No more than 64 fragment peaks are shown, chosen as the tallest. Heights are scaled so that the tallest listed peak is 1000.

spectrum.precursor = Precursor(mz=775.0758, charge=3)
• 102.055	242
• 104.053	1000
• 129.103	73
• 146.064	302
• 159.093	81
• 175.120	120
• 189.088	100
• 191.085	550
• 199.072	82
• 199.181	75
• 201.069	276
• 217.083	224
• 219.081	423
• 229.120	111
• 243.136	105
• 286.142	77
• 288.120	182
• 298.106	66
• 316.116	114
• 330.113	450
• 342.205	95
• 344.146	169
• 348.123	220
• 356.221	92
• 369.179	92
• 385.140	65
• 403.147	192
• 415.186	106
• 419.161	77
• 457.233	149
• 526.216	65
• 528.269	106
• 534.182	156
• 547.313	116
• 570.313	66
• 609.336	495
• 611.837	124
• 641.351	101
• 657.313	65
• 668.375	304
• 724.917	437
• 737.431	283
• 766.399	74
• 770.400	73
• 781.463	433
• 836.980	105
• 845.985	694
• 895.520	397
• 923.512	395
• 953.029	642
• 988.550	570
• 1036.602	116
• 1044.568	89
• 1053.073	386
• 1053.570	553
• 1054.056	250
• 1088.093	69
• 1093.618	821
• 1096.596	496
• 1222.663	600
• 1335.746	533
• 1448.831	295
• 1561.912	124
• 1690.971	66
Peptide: MSEADVELLLEGLWKGTLYR (prob. 0.99)
Calculated mass: 2322.1930 Da | Bonds covered: 16 of 19 | From protein: CRISPR-associated protein, Csh2 family (SAMN02745219_03416, A0A1M6MEL9)
Ion assignments: immonium E (102.055) | immonium M (104.053) | immonium W (159.093) | y1 (175.120) | int SE-CO (189.088) | a2 (191.085) | int SE-H2O (199.072) | b2-H2O (201.069) | int SE (217.083) | b2 (219.081) | int VE (229.120) | int EL (243.136) | int ADV (286.142) | int SEA (288.120) | int EAD-H2O (298.106) | int EAD (316.116) | b3-H2O (330.113) | int VEL (342.205) | int DVE (344.146) | b3 (348.123) | int ELL (356.221) | int SEAD (403.147) | int EADV (415.186) | b4 (419.161) | int DVEL (457.233) | b5 (534.182) | y9^2+ (547.313) | y5 (609.336) | y10^2+ (611.837) | y11^2+ (668.375) | y12^2+ (724.917) | y6 (737.431) | y13^2+ (781.463) | y14-H2O^2+ (836.980) | y14^2+ (845.985) | y15^2+ (895.520) | y7 (923.512) | y16^2+ (953.029) | y17^2+ (988.550) | y8 (1036.602) | y18-NH3^2+ (1044.568) | y18^2+ (1053.073) | y18^2+ 13C (1053.570) | y9 (1093.618) | y19^2+ (1096.596) | y10 (1222.663) | y11 (1335.746) | y12 (1448.831) | y13 (1561.912) | y14 (1690.971)

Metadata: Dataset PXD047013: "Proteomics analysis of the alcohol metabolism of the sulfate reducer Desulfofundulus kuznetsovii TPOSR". Sample: Desulfofundulus sp. TPOSR. Cleaved with trypsin. Setup: Orbitrap Exploris 480, HCD.